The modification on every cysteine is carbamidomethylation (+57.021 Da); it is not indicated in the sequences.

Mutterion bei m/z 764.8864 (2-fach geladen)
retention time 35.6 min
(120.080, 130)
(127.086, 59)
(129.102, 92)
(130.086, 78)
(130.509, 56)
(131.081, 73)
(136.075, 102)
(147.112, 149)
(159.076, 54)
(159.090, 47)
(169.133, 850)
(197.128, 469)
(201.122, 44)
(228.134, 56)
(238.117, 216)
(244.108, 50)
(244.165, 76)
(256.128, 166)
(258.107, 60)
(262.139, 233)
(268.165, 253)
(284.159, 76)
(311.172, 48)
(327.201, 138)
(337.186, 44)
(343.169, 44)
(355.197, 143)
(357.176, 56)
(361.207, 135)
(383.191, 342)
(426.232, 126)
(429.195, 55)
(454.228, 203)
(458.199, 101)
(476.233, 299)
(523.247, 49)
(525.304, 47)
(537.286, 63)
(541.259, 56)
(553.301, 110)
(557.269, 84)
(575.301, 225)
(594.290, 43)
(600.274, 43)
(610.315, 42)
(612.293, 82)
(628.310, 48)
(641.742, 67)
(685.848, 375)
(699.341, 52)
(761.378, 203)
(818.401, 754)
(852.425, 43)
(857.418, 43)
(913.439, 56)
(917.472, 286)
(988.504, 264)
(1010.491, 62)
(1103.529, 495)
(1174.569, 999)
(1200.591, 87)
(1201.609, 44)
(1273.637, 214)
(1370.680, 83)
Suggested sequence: ASPVADAVGWVDVDK
Confidence: near certain
PTMs: none | Molecular formula: C68H105N17O23 | Monoisotopic mass: 1527.7569 Da | Mass error: +0.9 ppm | Share of listed intensity explained: 86% | Bonds covered: 13 of 14 | Source protein: Sulfide:quinone oxidoreductase, mitochondrial (SQOR, A0A8C0RIL1) | Position in protein: 306-320 | Residues whose order the peaks leave open: A1-S2
Ions assigned:
129.102,y1-18
130.086,y1-17
131.081,a2
147.112,y1
159.076,b2
159.090,imm(W)
169.133,int. PV-28
197.128,int. PV
228.134,a3
238.117,b3-18
244.108,int. GW
256.128,b3
258.107,int. ADA
262.139,y2
268.165,int. PVA
284.159,int. SPV
327.201,a4
337.186,b4-18
355.197,b4
357.176,int. VADA
361.207,y3
383.191,int. PVAD
426.232,b5
429.195,int. VDVD
454.228,int. PVADA
458.199,int. GWVD
476.233,y4
523.247,b6-18
541.259,b6
575.301,y5
594.290,b7-18
612.293,b7
685.848,y13^2+
761.378,y6
818.401,y7
917.472,y8
988.504,y9
1103.529,y10
1174.569,y11
1273.637,y12
1370.680,y13

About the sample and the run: The sample originates from Canis lupus lupus. Conditions of this sample: material: periodontal ligament stem cells. The proteins underwent trypsin digestion. MS used: Q Exactive.